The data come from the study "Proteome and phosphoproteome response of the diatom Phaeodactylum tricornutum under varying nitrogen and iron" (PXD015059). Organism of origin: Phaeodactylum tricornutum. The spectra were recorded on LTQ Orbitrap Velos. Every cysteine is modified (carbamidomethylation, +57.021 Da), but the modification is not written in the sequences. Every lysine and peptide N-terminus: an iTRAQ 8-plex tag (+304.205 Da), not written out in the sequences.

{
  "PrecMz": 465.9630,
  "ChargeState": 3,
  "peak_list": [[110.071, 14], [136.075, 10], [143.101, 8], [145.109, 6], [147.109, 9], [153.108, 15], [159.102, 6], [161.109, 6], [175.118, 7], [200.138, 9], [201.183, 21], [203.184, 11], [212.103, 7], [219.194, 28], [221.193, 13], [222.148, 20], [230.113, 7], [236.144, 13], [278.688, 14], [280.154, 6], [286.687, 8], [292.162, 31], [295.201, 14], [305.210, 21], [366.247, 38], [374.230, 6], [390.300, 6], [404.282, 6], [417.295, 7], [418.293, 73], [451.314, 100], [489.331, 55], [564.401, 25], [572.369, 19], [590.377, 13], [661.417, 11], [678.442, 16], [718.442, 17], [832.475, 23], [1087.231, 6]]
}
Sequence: LATQNLK
Conf.: 99%
Formula: C48[13C]14H110N16[15N]2O17
Calculated mass: 1394.8707 Da
Explained intensity: 54%
Measured neutral mass: 1394.867 Da
Stretches of unproven order: none
Interpreted peaks: 212.103 int(TQ-H2O) | 230.113 int(TQ) | 305.210 tag ion | 390.300 a1 | 418.293 b1 | 451.314 y1 | 489.331 b2 | 564.401 y2 | 572.369 b3-H2O | 590.377 b3 | 661.417 y3-NH3 | 678.442 y3 | 718.442 b4 | 832.475 b5